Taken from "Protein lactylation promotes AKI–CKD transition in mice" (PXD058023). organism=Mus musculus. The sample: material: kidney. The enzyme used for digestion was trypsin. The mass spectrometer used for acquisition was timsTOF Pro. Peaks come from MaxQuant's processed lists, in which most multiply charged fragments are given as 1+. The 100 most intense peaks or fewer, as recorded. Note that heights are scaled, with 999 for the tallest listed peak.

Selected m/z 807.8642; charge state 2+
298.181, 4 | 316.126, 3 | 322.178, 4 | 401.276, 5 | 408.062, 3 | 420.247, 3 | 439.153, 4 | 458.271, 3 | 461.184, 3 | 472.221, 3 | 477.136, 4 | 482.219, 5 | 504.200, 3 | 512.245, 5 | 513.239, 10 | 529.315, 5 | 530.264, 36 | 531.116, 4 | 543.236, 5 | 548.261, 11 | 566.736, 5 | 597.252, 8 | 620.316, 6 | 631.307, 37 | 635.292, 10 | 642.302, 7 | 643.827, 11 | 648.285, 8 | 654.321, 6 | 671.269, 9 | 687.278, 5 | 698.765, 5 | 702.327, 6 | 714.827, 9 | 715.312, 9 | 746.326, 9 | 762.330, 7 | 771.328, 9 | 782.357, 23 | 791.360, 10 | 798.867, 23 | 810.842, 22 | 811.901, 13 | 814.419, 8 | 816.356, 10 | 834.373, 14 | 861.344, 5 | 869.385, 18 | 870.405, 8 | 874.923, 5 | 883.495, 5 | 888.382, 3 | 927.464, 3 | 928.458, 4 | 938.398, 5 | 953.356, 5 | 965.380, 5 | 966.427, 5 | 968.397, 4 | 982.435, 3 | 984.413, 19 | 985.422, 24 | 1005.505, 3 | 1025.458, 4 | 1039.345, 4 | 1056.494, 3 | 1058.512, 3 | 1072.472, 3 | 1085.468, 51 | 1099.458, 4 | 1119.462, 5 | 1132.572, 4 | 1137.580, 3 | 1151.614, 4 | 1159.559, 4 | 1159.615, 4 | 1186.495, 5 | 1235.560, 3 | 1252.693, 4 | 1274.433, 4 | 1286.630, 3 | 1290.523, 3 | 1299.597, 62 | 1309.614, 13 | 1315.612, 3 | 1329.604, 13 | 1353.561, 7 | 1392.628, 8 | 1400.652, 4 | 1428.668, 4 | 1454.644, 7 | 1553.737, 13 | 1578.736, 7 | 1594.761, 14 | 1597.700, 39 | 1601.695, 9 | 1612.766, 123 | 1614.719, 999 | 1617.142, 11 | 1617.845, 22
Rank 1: WEK[hydroxyisobutyryl]TDSFSC[Carbamidomethyl]NVR - probable, 90%
Neutral mass: 1613.714 Da | Order taken from the database: C9-N10, V11-R12
Peaks accounted for: y(4) (548.261); y(5) (635.292); y(6) (782.357); y(7) (869.385); y(8) (984.413); y(9) (1085.468); y(9)(2+) (543.236); y(10) (1299.597); y(11)(2+) (714.827); b(2) (316.126); b(3) (530.264); b(4) (631.307); b(5) (746.326); b(10)(2+) (671.269); b(3)-18 (512.245); b(3)-17 (513.239); p-18(2+) (798.867); p (1614.719)